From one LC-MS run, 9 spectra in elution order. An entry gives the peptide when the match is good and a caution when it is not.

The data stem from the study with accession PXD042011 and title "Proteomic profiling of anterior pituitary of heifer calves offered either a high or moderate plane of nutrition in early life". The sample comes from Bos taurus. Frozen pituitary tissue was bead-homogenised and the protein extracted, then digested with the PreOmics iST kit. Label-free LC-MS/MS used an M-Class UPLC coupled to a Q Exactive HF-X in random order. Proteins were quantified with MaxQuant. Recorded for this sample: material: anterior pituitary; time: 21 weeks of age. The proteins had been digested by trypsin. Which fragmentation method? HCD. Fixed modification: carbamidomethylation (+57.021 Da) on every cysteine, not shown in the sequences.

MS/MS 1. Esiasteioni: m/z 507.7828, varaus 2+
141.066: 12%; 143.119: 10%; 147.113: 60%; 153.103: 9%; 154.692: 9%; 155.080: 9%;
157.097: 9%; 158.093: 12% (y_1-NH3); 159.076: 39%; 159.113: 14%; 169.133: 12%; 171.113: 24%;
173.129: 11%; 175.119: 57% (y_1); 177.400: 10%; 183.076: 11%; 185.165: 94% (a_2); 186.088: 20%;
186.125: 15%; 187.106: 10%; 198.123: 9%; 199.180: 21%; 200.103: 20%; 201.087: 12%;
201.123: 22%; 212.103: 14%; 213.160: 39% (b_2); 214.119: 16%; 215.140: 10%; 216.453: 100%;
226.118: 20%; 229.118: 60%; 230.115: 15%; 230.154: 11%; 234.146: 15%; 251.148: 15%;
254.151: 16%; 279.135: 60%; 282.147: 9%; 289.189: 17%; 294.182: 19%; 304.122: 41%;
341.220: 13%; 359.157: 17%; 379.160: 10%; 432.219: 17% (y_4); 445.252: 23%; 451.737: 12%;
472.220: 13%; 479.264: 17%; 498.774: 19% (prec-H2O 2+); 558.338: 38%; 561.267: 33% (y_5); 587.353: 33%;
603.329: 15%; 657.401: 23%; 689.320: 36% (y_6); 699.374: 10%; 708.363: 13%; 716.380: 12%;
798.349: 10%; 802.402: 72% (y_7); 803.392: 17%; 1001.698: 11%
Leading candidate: VLLQEEGAR (more likely than not, 80%); else something unlisted (less likely, 20%)

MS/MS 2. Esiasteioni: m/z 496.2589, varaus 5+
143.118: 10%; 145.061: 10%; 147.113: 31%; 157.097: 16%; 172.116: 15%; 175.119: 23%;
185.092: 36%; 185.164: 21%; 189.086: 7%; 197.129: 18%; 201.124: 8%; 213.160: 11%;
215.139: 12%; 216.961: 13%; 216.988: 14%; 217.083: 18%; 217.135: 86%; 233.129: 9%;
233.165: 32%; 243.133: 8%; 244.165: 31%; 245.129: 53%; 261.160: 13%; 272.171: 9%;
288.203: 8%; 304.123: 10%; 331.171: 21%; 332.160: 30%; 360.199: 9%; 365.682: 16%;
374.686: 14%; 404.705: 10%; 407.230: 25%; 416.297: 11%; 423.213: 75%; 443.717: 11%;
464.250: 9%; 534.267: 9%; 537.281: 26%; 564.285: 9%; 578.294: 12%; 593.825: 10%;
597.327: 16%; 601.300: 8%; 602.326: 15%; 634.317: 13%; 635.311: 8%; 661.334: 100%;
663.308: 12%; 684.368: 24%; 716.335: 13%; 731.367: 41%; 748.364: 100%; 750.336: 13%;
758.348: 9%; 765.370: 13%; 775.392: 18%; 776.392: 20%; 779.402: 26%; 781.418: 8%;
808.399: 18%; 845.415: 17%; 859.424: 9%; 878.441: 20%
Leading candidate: none found
Part of the spectrum fits: FPSPEM(ox)IR [z=2] - 175.119 [y_1], 245.129 [b_2], 288.203 [y_2], 332.160 [b_3], 564.285 [y_4], 661.334 [y_5], 748.364 [y_6], 845.415 [y_7]

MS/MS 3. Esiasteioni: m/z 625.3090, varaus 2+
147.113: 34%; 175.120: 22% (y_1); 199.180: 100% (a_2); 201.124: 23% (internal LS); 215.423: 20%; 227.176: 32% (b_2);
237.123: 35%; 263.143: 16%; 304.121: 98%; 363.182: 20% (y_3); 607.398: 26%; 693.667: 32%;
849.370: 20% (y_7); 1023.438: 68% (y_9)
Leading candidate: LLSSEDIEGMR (highly likely, 85%); else something unlisted (less likely, 15%)

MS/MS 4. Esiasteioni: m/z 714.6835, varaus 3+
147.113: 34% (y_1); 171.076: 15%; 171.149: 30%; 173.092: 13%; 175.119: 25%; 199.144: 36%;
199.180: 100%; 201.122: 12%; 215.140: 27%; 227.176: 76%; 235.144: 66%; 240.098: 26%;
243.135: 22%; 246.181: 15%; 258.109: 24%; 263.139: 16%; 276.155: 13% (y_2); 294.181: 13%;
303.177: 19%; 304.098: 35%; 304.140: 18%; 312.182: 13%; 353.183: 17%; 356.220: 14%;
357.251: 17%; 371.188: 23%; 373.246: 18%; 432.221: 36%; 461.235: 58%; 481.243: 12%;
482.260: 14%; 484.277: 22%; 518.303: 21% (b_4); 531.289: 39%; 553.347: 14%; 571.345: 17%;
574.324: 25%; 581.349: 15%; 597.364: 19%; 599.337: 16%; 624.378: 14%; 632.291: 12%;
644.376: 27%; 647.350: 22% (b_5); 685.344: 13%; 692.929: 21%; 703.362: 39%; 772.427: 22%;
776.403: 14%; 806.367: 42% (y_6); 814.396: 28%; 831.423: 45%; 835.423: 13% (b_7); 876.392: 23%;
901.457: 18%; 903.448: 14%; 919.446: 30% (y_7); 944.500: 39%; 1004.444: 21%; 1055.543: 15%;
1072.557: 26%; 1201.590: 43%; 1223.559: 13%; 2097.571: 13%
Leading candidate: RTFLETSTDTAITNEWEK (highly likely, 85%); else something unlisted (less likely, 15%)

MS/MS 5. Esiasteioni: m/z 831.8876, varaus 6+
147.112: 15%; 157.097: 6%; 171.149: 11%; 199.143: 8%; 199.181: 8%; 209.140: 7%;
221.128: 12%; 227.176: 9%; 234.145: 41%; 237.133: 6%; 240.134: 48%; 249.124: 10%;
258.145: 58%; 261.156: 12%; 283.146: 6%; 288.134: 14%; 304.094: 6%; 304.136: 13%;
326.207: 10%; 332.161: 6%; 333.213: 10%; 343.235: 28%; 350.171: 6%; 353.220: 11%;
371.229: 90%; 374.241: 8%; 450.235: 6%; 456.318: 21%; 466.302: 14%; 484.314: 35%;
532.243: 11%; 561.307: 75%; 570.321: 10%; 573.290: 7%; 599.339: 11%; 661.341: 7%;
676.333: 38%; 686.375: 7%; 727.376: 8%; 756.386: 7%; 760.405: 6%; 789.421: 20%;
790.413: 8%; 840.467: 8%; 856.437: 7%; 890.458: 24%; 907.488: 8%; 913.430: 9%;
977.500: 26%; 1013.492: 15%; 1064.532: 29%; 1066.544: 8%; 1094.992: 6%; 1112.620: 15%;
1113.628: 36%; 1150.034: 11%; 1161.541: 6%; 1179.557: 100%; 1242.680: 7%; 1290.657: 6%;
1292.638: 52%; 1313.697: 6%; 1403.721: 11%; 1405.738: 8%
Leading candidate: not identified
Part of the spectrum fits: GSLLIDSSTIDPMVSK [z=2] - 147.112 [y_1], 234.145 [y_2], 258.145 [b_3], 333.213 [y_3], 371.229 [b_4], 484.314 [b_5], 561.307 [y_5], 599.339 [b_6], 676.333 [y_6], 686.375 [b_7], 789.421 [y_7], 977.500 [y_9], 1064.532 [y_10], 1179.557 [y_11], 1292.638 [y_12]

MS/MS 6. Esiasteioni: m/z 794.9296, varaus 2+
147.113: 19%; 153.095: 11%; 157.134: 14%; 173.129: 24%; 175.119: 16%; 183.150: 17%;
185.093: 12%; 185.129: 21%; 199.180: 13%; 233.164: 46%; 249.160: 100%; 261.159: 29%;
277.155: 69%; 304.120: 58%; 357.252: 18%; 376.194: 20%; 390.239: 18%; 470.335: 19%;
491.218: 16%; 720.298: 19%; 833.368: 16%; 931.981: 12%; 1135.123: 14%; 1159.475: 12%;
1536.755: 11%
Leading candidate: no confident match

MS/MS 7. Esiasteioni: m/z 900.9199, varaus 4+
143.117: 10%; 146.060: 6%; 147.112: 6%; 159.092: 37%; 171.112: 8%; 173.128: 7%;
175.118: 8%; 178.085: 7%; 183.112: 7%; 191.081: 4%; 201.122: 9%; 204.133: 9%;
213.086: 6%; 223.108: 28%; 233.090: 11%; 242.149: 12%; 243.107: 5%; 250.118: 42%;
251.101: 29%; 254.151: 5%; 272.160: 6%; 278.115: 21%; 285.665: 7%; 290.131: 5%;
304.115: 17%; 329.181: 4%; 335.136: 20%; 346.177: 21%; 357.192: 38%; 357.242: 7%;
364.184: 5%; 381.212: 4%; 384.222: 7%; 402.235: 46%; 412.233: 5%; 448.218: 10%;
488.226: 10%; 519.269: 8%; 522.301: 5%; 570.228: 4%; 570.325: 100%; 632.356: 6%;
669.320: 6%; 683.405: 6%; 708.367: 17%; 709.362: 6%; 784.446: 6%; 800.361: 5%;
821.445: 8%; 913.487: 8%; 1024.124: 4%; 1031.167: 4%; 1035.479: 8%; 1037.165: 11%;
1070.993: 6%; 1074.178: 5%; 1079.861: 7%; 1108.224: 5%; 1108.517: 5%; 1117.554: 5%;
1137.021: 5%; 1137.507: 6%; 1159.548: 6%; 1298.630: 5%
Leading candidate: none found

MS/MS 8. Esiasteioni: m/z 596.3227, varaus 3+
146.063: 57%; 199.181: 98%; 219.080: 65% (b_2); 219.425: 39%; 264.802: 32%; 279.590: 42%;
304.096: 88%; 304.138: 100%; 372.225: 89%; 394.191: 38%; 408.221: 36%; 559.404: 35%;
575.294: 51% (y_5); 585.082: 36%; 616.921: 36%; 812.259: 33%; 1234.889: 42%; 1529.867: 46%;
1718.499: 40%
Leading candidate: MSLSPGGTLLAAIHFSGK (about even, 60%); else something unlisted (about even, 40%)

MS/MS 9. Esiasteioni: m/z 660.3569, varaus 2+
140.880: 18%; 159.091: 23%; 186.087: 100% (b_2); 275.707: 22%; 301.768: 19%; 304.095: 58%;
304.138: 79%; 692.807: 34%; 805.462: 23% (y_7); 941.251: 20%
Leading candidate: ANVETIMLAVMK (about even, 60%); else something unlisted (about even, 40%)